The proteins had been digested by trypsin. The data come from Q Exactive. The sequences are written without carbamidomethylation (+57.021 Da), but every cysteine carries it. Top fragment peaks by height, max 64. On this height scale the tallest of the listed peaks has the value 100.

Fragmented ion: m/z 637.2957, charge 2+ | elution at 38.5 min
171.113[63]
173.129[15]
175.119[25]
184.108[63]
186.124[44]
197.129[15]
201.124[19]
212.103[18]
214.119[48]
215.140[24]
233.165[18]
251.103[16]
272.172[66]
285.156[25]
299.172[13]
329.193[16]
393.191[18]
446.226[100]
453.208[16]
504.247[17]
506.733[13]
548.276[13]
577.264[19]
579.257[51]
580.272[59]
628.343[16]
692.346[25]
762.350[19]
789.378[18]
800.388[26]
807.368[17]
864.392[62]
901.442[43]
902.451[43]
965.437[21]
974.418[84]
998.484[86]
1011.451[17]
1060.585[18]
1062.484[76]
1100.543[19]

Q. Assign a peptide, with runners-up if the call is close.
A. NPPTGDLADM[+15.9949]AR (secure)

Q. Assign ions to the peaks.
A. 175.119 [y1], 393.191 [y3], 579.257 [y5], 692.346 [y6], 807.368 [y7], 864.392 [y8], 965.437 [y9], 1062.484 [y10], 580.272 [y11 2+], 212.103 [b2], 329.193 [y3-CH4SO], 628.343 [y6-CH4SO], 800.388 [y8-CH4SO], 901.442 [y9-CH4SO], 548.276 [y11-CH4SO 2+], 184.108 [a2], 902.451 [y9-CH4SO M+1]

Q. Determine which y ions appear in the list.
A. y1, y3, y5, y6, y7, y8, y9, y10 and y11.

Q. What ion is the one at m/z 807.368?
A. Ion: y7. m/z: 807.368. Corresponds to the last 7 residues (DLADMAR), charge 1+.

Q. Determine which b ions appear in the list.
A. b2.